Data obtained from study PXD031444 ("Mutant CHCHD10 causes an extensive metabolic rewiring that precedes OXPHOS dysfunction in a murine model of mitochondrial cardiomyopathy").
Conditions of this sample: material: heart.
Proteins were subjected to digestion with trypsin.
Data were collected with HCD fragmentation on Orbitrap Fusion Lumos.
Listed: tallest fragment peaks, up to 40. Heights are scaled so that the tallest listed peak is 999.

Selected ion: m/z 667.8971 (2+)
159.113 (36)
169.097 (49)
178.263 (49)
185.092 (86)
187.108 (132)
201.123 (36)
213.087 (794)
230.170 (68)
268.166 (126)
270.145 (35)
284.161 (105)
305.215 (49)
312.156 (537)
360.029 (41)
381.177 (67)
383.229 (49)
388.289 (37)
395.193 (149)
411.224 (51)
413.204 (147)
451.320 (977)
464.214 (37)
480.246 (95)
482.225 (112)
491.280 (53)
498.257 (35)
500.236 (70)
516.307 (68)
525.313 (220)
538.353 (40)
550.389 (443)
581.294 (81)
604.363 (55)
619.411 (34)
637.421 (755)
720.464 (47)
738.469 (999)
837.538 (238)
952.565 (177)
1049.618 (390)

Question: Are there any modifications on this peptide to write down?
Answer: Yes, the following: a TMTpro tag on K10.

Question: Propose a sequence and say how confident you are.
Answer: VSVPDVTSVK(+304.21)
How sure: very high, 99%

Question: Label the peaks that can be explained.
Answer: a(2) (159.113); b(2)-H2O (169.097); internal PD-CO (185.092); b(2) (187.108); internal VT (201.123); internal PD (213.087); b(3)-H2O (268.166); internal SVP (284.161); tag ion (305.215); internal VPD (312.156); b(4) (383.229); internal VPDV (411.224); internal PDVT (413.204); y(1) (451.320); b(5)-H2O (480.246); b(5) (498.257); internal PDVTS (500.236); y(7)-H2O++ (516.307); y(7)++ (525.313); y(2) (550.389); y(3)-H2O (619.411); y(3) (637.421); y(4)-H2O (720.464); y(4) (738.469); y(5) (837.538); y(6) (952.565); y(7) (1049.618)